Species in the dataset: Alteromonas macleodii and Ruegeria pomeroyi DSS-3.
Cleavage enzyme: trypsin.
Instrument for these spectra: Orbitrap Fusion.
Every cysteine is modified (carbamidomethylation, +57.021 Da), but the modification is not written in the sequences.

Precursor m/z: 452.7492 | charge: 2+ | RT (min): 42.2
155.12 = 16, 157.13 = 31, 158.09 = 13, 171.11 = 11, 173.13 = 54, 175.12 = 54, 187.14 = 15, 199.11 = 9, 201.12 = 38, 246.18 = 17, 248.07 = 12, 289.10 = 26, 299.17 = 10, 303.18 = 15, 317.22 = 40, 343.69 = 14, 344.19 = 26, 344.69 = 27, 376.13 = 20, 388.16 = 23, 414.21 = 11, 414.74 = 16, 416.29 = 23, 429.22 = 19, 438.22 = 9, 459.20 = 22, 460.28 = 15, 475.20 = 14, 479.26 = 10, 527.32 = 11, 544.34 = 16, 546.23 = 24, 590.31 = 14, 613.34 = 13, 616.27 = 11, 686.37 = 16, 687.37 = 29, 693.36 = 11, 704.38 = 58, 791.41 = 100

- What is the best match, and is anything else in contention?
  LSCQVAVK [secure]

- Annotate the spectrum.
  y7 at 791.41; y6 at 704.38; a2 at 173.13; y3 at 317.22; b2 at 201.12; internal CQV at 388.16; y4 at 416.29; internal CQVA at 459.20; internal SCQ at 376.13; y2 at 246.18; y5 at 544.34; internal SCQV at 475.20; y5-NH3 at 527.32; internal QVA at 299.17

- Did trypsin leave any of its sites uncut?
  None present.

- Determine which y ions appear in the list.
  y2, y3, y4, y5, y6 and y7.